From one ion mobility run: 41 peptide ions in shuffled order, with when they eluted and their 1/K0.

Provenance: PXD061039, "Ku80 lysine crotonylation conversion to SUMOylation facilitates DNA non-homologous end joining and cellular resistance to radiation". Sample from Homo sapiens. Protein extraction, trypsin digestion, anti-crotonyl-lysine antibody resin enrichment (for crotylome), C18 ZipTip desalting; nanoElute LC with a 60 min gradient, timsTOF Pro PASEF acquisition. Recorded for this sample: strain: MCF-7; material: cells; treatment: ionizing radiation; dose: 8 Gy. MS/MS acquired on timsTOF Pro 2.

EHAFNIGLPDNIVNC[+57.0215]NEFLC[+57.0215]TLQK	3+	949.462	76.5	1.048
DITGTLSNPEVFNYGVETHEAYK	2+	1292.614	55.0	1.326
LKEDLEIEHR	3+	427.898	8.9	0.763
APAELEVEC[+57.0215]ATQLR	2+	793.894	35.7	1.076
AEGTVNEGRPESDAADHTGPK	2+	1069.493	5.7	1.144
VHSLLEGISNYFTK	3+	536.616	61.3	0.788
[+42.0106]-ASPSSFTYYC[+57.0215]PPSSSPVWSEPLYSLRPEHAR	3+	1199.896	72.7	1.116
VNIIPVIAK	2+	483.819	43.2	0.823
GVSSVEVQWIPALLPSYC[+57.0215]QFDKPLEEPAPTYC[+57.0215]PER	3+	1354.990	80.7	1.148
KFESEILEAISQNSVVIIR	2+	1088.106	76.2	1.266
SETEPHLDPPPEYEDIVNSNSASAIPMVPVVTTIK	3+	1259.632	76.8	1.159
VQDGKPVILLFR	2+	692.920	43.3	1.047
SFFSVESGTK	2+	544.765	26.4	0.858
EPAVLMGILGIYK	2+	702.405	79.1	1.010
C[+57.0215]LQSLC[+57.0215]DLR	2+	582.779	26.7	0.916
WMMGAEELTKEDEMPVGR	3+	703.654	48.5	0.867
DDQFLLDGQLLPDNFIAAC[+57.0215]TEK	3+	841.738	82.7	0.980
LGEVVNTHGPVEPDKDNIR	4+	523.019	19.1	0.876
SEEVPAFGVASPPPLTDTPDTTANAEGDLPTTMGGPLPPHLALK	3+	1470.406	76.8	1.212
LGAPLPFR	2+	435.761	36.8	0.782
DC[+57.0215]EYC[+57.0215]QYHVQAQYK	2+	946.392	16.2	1.135
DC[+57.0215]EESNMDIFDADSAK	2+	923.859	42.1	1.107
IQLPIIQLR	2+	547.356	62.7	0.906
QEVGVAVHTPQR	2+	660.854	8.7	0.999
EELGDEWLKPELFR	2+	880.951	62.4	1.136
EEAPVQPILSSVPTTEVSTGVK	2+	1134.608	56.4	1.248
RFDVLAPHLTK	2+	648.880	24.1	0.956
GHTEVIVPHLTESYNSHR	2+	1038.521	17.8	1.220
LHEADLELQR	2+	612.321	15.0	0.948
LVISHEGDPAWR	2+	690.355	21.6	0.999
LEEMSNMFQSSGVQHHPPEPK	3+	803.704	26.4	0.958
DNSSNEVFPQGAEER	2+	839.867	20.1	1.050
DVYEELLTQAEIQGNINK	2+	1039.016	73.0	1.266
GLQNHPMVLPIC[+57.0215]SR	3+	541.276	32.2	0.811
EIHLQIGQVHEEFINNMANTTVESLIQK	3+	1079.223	74.3	1.118
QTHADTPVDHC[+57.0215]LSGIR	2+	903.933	13.2	1.106
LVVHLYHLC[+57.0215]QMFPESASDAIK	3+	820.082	56.5	0.995
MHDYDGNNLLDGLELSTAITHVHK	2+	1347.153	56.9	1.347
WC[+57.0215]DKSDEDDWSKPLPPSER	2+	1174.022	24.0	1.229
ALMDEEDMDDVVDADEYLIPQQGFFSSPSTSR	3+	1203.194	82.4	1.104
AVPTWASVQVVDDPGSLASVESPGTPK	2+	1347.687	67.4	1.354